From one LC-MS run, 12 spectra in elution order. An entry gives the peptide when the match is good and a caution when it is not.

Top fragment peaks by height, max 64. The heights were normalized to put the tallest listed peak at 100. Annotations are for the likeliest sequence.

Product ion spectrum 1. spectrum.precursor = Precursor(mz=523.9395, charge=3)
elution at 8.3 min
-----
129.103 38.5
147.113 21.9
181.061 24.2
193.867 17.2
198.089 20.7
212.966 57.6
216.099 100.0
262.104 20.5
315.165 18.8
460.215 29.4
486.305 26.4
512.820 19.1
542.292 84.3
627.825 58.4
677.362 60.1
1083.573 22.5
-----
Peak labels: 129.103: y1-H2O | 147.113: y1 | 198.089: b2-H2O | 216.099: b2 | 315.165: b3 | 627.825: y10++ | 677.362: y11++
Call: TNVSFWKELESTK picked at isotope +1 (confidence 80%); none of these (confidence 20%)

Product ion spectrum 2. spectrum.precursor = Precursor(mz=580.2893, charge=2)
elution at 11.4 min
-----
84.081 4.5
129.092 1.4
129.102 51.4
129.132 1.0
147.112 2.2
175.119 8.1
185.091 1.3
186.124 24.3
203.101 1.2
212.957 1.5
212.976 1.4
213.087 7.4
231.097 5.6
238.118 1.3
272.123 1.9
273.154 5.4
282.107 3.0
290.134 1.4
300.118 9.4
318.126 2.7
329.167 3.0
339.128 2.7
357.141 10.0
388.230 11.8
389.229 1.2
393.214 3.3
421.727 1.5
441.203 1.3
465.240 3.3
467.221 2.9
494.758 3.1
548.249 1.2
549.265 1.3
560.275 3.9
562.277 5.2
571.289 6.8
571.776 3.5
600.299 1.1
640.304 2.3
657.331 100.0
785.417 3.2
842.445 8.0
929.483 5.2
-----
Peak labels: 84.081: Imm-K-NH3 | 175.119: y1 | 186.124: GK internal | 203.101: a2 | 213.087: b2-H2O | 231.097: b2 | 273.154: SGK internal | 290.134: a3 | 300.118: b3-H2O | 318.126: b3 | 329.167: b7++ | 357.141: b4-H2O | 388.230: y3 | 393.214: y7++ | 421.727: y8++ | 465.240: y9++ | 560.275: y5 | 571.289: precursor-H2O++ | 571.776: precursor-NH3++ | 600.299: b6 | 640.304: b7-NH3 | 657.331: b7 | 785.417: y7 | 842.445: y8 | 929.483: y9
Call: (+27.99)-TTSGKPGDNVR (confidence 90%)

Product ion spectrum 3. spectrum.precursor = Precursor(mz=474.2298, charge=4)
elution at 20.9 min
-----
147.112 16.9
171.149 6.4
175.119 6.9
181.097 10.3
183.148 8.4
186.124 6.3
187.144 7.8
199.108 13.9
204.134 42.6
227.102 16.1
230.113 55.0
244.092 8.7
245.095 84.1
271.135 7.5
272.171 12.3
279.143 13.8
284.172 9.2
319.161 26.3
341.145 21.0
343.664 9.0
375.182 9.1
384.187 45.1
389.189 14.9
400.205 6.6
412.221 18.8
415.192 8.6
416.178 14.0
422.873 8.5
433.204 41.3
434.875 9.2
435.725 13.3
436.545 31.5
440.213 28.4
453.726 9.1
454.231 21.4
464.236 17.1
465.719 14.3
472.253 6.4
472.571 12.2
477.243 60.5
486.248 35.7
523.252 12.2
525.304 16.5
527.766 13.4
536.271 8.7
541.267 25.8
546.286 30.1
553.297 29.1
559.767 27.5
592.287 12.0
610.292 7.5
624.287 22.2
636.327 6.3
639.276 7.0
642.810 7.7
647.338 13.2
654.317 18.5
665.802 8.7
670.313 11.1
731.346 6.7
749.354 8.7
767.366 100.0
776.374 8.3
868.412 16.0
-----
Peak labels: 147.112: y1 | 186.124: y2-H2O | 204.134: y2 | 279.143: b4++ | 319.161: y3 | 343.664: b5++ | 400.205: b6++ | 415.192: y4-H2O | 416.178: y4-NH3 | 433.204: y4 | 435.725: b7++ | 477.243: b8-H2O++ | 486.248: b8++ | 546.286: y5 | 559.767: b9++ | 624.287: b10++ | 647.338: y6 | 665.802: b11-H2O++ | 731.346: b12++ | 776.374: y7
Call: ERRDEIATM(+15.99)ETINN(+0.98)GK (confidence 99%)

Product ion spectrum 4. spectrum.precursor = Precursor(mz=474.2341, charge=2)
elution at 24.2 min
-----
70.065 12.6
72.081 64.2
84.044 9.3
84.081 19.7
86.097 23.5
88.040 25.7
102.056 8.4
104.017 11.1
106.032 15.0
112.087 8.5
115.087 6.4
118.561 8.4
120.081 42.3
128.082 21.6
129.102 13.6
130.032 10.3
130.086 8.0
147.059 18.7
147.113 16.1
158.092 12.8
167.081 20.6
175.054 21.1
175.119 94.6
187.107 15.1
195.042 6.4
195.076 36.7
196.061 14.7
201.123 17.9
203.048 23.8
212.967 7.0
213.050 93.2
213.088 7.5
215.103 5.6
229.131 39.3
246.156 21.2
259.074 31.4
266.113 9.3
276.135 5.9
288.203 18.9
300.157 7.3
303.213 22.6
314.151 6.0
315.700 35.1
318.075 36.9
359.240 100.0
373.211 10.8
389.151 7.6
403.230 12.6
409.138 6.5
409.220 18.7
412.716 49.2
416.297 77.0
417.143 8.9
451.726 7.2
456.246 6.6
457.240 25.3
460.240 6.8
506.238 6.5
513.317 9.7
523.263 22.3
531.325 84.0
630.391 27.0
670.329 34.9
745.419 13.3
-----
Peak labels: 72.081: Imm-V | 84.081: Imm-K-NH3 | 86.097: Imm-L/I | 88.040: Imm-D | 112.087: Imm-R-NH3 | 129.102: y1-H2O | 130.086: y1-NH3 | 147.113: y1 | 175.054: a1 | 203.048: b1 | 303.213: y2 | 315.700: y5++ | 318.075: b2 | 373.211: y6++ | 389.151: a3 | 416.297: y3 | 417.143: b3 | 513.317: y4-H2O | 531.325: y4 | 630.391: y5 | 745.419: y6
Call: (+27.99)-C(+71.04)DVDIRK (confidence 90%)

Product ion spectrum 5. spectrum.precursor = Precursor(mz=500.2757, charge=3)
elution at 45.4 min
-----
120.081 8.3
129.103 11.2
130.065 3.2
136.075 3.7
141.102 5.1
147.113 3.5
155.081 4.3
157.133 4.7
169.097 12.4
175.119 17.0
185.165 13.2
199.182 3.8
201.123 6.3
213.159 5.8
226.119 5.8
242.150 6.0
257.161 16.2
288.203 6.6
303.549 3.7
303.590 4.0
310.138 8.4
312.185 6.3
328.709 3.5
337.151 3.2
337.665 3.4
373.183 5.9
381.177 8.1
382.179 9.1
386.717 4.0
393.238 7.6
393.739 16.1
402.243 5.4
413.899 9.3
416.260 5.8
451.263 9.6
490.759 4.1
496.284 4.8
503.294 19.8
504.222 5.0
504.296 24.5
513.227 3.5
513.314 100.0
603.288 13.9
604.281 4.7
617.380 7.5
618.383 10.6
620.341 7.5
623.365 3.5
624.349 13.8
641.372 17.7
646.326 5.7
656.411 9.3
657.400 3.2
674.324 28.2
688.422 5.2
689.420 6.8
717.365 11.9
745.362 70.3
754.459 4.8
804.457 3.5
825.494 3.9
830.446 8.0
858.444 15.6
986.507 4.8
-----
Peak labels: 175.119: y1 | 226.119: QP internal | 242.150: LQ internal | 257.161: y4++ | 288.203: y2 | 337.665: b5++ | 373.183: b6++ | 416.260: y3 | 496.284: y4-NH3 | 504.222: b3 | 513.314: y4 | 603.288: b4 | 624.349: y5-NH3 | 641.372: y5 | 646.326: a5 | 674.324: b5 | 717.365: a6 | 745.362: b6 | 754.459: y6 | 825.494: y7 | 830.446: a7 | 858.444: b7 | 986.507: b8
Call: RW(+31.99)EVAALQPQLR (confidence 85%); none of these (confidence 15%)

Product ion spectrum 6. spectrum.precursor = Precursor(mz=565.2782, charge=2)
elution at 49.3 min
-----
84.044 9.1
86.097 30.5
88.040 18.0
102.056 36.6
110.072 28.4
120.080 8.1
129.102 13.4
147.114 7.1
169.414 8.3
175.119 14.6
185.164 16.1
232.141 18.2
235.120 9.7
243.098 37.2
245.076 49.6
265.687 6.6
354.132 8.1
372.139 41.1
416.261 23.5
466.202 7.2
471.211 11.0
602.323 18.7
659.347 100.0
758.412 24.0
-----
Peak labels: 84.044: Imm-E-H2O | 86.097: Imm-L/I | 88.040: Imm-D | 102.056: Imm-E | 175.119: y1 | 232.141: y2 | 243.098: b2 | 245.076: DE internal | 354.132: b3-H2O | 372.139: b3 | 416.261: y4 | 471.211: b4 | 602.323: y6 | 659.347: y7 | 758.412: y8
Call: (+27.99)-VDEVGGEALGR (confidence 85%); none of these (confidence 15%)

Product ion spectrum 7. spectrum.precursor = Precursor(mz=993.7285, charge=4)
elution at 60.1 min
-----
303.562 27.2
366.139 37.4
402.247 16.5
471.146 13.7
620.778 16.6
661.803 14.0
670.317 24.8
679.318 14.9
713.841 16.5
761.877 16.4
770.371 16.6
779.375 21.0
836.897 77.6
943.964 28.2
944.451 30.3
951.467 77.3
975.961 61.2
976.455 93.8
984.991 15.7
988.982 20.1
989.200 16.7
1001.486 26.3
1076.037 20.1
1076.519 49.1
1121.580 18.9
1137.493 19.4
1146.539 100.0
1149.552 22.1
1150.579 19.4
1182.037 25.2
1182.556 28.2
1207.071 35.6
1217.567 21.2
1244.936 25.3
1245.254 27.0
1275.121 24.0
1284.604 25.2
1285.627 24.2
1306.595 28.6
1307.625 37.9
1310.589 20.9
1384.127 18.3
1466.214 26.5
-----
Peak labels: 402.247: y3 | 620.778: b12-H2O++ | 670.317: b13-H2O++ | 679.318: b13++ | 713.841: b14-H2O++ | 770.371: b15-H2O++ | 779.375: b15++ | 836.897: b16++ | 943.964: y17-CH4SO++ | 951.467: y8 | 975.961: y17++ | 976.455: y17++ M+1 | 988.982: precursor-NH3++++ | 1001.486: b19-H2O++ | 1076.037: y19++ | 1121.580: y10 | 1149.552: y20++ | 1207.071: y21++
Call: THSDSKPYGPTSVSLDFSLPGM(+15.99)EHVYGIPEHADNLR picked at isotope +2 (confidence 50%); THSDSKPYGPTSVSLDFSLP(+15.99)GMEHVYGIPEHADNLR picked at isotope +2 (confidence 10%); none of these (confidence 40%)

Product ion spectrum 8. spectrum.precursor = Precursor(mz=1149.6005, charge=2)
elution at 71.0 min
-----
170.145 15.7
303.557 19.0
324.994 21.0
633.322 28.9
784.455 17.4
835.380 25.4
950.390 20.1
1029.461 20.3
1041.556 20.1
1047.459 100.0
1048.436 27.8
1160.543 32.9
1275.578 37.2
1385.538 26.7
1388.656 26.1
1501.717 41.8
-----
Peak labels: 633.322: y6 | 835.380: y8 | 1047.459: y10 | 1160.543: y11 | 1275.578: y12 | 1388.656: y13
Call: LVGQGATAVLLDLPN(+0.98)SDGETQAK (confidence 90%)

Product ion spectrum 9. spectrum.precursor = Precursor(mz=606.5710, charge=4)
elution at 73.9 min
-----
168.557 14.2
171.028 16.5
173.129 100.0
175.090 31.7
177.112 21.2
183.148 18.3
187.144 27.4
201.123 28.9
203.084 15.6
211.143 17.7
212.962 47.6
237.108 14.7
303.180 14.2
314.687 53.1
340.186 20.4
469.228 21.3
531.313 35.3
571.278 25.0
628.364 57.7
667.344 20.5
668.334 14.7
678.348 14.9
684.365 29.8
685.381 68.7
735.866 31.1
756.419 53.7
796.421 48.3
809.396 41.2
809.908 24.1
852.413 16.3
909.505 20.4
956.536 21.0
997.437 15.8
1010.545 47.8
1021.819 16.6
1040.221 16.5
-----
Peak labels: 314.687: y6++ | 340.186: PLE internal | 469.228: PLEE internal | 531.313: y5 | 571.278: b6 | 628.364: y6 | 667.344: b7-NH3 | 684.365: b7 | 685.381: y7 | 756.419: y8 | 956.536: y10
Call: LASQGNLPLEEWQSLAGPPSSKL picked at isotope +1 (confidence 90%)

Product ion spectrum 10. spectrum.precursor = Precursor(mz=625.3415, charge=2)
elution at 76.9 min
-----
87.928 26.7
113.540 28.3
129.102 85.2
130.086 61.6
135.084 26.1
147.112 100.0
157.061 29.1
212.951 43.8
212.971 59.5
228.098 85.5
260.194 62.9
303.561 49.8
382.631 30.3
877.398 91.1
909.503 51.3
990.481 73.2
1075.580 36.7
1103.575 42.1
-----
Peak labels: 129.102: y1-H2O | 130.086: y1-NH3 | 147.112: y1 | 260.194: y2 | 877.398: b7 | 990.481: b8 | 1103.575: b9
Call: TKQDFQELIK (confidence 30%); KC(+47.98)PIC(+71.04)RGIIK (confidence 15%); none of these (confidence 55%)

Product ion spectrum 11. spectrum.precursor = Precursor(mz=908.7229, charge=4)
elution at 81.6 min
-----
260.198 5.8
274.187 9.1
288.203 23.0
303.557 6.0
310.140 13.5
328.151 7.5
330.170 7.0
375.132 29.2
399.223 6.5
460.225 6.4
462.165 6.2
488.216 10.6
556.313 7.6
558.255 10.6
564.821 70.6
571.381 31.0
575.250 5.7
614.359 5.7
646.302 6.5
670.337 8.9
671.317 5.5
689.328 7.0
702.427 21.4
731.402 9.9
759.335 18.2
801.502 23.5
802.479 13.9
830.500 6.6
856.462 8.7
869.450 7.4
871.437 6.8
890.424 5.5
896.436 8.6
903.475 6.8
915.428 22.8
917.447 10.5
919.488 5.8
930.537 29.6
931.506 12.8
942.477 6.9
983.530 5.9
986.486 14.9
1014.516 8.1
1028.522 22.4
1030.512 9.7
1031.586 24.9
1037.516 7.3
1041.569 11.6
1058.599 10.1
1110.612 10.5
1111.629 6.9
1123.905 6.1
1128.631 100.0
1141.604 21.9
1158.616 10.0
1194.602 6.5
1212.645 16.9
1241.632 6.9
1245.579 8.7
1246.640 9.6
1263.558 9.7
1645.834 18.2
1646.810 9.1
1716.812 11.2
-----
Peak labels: 260.198: y2 | 310.140: PTE-H2O internal | 328.151: PTE internal | 375.132: b3 | 399.223: PSLT internal | 460.225: a4 | 462.165: TNMD internal | 488.216: b4 | 556.313: y10-NH3++ | 564.821: y10++ | 571.381: y5 | 575.250: b5 | 614.359: y11++ | 671.317: b6-NH3 | 702.427: y6 | 801.502: y7 | 930.537: y8 | 1031.586: y9 | 1110.612: y10-H2O | 1111.629: y10-NH3 | 1128.631: y10 | 1263.558: b11 | 1645.834: b14
Call: MDQLSLEDM(+15.99)LAILRPSLTNMDVPTEVMPTIIK picked at isotope +1 (confidence 80%); MDQLSLEDMLAILRPSLTNM(+15.99)DVPTEVMPTIIK picked at isotope +1 (confidence 5%); none of these (confidence 15%)

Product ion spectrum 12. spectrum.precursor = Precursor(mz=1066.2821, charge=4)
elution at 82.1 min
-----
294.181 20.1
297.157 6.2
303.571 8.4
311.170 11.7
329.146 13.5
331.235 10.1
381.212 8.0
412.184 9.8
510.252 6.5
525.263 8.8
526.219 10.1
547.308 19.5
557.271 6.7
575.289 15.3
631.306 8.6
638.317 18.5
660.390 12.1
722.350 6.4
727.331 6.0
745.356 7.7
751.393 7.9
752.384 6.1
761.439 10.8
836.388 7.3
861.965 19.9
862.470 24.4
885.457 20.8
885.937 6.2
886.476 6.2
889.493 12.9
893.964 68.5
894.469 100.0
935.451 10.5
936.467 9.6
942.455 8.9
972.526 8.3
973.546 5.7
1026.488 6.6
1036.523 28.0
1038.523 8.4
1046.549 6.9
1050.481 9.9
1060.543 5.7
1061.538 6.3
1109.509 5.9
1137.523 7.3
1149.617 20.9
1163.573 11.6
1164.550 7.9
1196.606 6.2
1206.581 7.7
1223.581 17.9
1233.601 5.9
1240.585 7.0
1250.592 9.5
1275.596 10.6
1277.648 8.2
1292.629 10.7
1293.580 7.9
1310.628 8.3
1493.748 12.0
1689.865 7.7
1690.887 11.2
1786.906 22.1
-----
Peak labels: 294.181: PPV internal | 297.157: PAQ internal | 311.170: NPV internal | 329.146: NVD internal | 331.235: y3 | 381.212: PPVS internal | 412.184: PAQD internal | 510.252: y9-NH3++ | 525.263: PVNVD internal | 547.308: y5 | 638.317: PPVSEQ internal | 660.390: y6 | 761.439: y7 | 861.965: y16-CH4SO++ | 862.470: y16-CH4SO++ M+1 | 885.457: y16-NH3++ | 889.493: y8 | 893.964: y16++ | 894.469: y16++ M+1 | 1036.523: y9 | 1149.617: y10 | 1223.581: b12 | 1293.580: b13-NH3 | 1310.628: b13 | 1493.748: y13 | 1689.865: y15 | 1786.906: y16
Call: SAFSSLSTSQNLSPAQDNPVNVDLPPVSEQIM(+15.99)QTLSELAK picked at isotope +3 (confidence 70%); SAFSSLSTSQNLSPAQDNPVN(+0.98)VDLPPVSEQIM(+15.99)QTLSELAK picked at isotope +2 (confidence 10%); SAFSSLSTSQNLSPAQDN(+0.98)PVNVDLPPVSEQIM(+15.99)QTLSELAK picked at isotope +2 (confidence 10%); none of these (confidence 10%)

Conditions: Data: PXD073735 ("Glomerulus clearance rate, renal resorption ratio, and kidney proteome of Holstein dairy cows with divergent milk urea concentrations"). Species sampled: Bos taurus. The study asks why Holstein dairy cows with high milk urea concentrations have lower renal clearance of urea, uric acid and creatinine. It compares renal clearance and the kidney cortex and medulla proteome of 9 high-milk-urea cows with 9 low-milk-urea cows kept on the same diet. The digestion used trypsin. These spectra were measured on Q Exactive HF.